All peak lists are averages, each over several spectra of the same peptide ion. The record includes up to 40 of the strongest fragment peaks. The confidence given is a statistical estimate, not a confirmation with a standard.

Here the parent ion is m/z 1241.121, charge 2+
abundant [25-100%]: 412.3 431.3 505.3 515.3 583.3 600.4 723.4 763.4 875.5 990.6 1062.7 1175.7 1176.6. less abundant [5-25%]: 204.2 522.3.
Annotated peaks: 204.2 (y2 +GK) | 505.3 (y5 +TLS) | 875.5 (y9) | 990.6 (y10 +D) | 1175.7 (y12 +NA) | 1176.6 (y12 isotope)
Rank 1: STETLSFTPDNINADISLGTLSGK
Match probability: 60%
Not ruled out: n/a

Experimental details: Sample species: Escherichia coli. Dissociation method: HCD. Fragment m/z values are accurate only to about 0.5.